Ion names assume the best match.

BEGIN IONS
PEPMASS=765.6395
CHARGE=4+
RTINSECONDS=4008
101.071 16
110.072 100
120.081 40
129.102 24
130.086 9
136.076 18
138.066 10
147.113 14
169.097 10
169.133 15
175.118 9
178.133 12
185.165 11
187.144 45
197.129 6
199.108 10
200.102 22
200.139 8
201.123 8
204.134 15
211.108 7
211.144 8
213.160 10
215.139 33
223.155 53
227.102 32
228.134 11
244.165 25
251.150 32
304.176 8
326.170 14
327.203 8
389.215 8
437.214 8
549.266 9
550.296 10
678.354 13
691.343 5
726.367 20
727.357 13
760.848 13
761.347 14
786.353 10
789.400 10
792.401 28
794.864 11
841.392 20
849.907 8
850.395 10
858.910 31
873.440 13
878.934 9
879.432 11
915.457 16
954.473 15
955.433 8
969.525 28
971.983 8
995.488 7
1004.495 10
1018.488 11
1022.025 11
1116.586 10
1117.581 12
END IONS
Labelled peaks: no assignments
Leading candidate: no reliable match
Precursor neutral mass: 3058.529 Da

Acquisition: Species of origin: Mus musculus. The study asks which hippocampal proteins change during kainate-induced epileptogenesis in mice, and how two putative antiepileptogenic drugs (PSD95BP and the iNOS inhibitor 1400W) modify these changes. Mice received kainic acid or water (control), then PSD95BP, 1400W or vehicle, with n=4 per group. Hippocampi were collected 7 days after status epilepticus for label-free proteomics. Digestion enzyme: trypsin. Mass spectrometer used: Q Exactive.